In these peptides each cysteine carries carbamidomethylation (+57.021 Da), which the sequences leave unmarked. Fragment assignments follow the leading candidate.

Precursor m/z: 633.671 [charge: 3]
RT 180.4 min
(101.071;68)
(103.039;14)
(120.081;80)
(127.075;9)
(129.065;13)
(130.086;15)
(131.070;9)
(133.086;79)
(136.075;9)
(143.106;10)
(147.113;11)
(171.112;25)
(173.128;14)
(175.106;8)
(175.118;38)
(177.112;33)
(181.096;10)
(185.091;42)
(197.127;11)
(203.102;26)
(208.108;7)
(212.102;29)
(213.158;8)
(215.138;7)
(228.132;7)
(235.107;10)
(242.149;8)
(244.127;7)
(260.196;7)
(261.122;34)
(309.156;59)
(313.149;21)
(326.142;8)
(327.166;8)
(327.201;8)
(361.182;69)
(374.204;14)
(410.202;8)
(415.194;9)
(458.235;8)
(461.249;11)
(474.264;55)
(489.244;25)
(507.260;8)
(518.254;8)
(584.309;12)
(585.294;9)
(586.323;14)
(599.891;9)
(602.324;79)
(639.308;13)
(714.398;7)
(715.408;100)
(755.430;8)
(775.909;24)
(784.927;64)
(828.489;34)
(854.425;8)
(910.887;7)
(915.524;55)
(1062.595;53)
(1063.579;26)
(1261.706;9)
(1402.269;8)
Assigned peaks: 715.408 y6, 120.081 imm. F, 602.324 y5, 361.182 y3, 101.071 imm. Q, 784.927 y14++, 309.156 int. PPN, 474.264 y4, 915.524 y8, 1062.595 y9, 185.091 b2-H2O, 175.118 y1, 828.489 y7, 212.102 int. PN, 203.102 b2, 171.112 int. IG, 313.149 b3-H2O, 639.308 b6, 181.096 y3++, 235.107 int. FS, 585.294 y5-NH3, 410.202 b4-H2O, 242.149 int. LQ, 507.260 b5-H2O, 175.106 a2, 327.166 int. TQP
Best hit: TTQPPNPTFSLLQIGQ[+0.9840]R
Assignment confidence: 99%
Modifications: deamidation on Q16 | Molecular formula: C84H135N23O27 | Intensity explained: 65% | Precursor neutral mass: 1897.991 Da | Order not shown by the fragments: P4-N6, P7-T8, G15-Q16

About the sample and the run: Source organism: Homo sapiens. Recorded for this sample: material: colorectal tissue, microdissected cells (FFPE); clinical group: normal mucosa. Spectra were acquired by HCD fragmentation.